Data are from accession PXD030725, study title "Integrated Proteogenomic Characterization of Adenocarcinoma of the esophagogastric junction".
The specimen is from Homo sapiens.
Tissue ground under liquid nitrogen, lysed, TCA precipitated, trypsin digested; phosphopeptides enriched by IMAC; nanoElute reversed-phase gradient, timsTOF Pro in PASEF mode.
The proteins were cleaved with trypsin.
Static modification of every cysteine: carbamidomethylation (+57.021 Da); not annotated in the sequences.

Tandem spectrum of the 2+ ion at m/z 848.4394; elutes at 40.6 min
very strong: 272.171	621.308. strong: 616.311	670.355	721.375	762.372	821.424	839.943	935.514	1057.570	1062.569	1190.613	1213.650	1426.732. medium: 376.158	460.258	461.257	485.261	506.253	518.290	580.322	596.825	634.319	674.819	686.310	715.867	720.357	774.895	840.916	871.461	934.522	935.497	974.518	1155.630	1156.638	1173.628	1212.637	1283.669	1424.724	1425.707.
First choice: FTGSLQQLTVHPDPR 99%
Modifications: none
Formula: C75H118N22O23
Calculated mass: 1694.8740 Da
Error: -5.8 ppm
Species: Homo sapiens
Identified fragments:
272.171  y2+
506.253  b5+
616.311  b6-H2O+
621.308  y5+
634.319  b6+
715.867  y13-NH3++
762.372  b7+
774.895  y14++
821.424  y7+
839.943  parent-NH3++
934.522  y8+
1057.570  b10-H2O+
1062.569  y9+
1190.613  y10+
1212.637  b11+
1213.650  b11+ iso1
1424.724  b13+